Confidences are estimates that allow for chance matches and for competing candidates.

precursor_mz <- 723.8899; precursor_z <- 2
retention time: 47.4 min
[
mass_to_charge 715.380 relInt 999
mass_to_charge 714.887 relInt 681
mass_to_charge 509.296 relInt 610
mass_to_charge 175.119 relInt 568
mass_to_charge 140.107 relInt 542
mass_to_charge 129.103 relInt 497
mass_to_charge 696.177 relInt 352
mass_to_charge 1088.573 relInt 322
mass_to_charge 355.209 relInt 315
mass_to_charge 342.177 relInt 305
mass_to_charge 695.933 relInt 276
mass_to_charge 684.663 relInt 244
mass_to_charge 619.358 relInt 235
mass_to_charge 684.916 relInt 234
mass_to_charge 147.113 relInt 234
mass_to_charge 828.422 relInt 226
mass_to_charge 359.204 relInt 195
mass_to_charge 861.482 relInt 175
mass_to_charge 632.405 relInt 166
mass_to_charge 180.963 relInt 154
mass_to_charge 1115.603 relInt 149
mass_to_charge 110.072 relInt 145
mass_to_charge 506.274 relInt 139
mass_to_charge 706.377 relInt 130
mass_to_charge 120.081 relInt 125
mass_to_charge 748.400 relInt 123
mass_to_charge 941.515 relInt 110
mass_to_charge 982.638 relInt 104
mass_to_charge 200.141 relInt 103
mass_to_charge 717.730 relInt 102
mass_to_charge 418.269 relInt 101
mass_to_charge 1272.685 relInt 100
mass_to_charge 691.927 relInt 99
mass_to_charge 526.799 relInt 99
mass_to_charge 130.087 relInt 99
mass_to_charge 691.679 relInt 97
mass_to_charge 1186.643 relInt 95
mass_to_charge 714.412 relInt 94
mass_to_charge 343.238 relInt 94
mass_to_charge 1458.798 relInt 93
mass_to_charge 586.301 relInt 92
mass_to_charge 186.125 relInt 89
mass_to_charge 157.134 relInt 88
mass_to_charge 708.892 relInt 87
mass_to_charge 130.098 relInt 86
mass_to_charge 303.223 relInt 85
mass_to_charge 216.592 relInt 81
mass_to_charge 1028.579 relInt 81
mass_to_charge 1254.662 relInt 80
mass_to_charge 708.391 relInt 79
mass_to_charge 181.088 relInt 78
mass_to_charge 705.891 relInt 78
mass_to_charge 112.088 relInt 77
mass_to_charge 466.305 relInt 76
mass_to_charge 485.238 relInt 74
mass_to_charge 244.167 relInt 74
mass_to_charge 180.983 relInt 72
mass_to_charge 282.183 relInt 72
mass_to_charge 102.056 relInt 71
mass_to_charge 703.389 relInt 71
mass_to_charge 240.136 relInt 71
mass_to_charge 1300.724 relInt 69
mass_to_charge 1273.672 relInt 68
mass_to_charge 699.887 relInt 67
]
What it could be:
1. (+42.01)-SGKDRIEIFPSR, near certain, 99%
Modifications: acetylation on the N-terminus
Molecular formula: C63H103N19O20
Calculated monoisotopic mass: 1445.7627 Da
Share of listed intensity explained: 46%
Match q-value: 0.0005
Protein match: V-type proton ATPase subunit D (ATP6V1D, Q9Y5K8)
Taxon: Homo sapiens
Neutral mass: 1445.765 Da
Fragment assignments: a1 102.06; R-NH3 immonium 112.09; F immonium 120.08; y1 175.12; int GK 186.13; y3-NH3 342.18; y3 359.20; y4 506.27; y8^2+ 509.30; b5 586.30; y5 619.36; prec-H2O^2+ 714.89; prec-NH3^2+ 715.38; y6 748.40; b7 828.42; y7 861.48; b8 941.52; b9 1088.57; b11-H2O 1254.66

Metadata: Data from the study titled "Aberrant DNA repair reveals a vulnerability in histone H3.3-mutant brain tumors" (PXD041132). The sample was obtained from Homo sapiens. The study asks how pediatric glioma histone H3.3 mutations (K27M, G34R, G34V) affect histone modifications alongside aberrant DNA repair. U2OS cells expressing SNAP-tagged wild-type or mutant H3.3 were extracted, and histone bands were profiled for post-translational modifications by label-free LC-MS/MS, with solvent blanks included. Total extracts run on SDS-PAGE; histone and SNAP-H3.3 bands excised, propionylated, trypsin digested, C8 StageTip cleaned; C18 nanoLC 50-min gradient, Q Exactive HF DDA top10. The sample: strain: U2OS; material: cells (histone gel bands from total extract). Digestion was done with trypsin. MS2 spectra: HCD, acquired on Q Exactive HF.